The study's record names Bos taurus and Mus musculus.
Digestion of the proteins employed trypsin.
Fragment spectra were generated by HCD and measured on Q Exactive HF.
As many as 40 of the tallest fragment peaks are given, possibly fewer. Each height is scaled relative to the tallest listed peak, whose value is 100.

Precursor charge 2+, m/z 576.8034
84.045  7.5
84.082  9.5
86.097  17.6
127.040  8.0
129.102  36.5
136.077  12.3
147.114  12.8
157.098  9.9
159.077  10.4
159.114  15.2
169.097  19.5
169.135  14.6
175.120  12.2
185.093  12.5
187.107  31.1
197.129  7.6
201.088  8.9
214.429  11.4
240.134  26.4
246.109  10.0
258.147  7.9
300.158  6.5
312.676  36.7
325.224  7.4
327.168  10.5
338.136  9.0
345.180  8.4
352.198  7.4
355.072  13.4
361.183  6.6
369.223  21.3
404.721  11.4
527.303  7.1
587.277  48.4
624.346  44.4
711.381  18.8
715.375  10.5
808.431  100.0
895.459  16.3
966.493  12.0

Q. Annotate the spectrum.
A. int SP-CO (157.10), int SA (159.08), a2 (159.11), b2-H2O (169.10), y1 (175.12), int SP (185.09), b2 (187.11), b3-H2O (240.13), int SAS (246.11), b3 (258.15), y6++ (312.68), b4-H2O (327.17), b4 (345.18), y3-NH3 (352.20), y3 (369.22), y8++ (404.72), y5 (527.30), y6 (624.35), y7 (711.38), y8 (808.43), y9 (895.46), y10 (966.49)

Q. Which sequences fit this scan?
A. VSASPSPSAPPR
Conf.: 99%

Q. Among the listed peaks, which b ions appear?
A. b2, b3 and b4.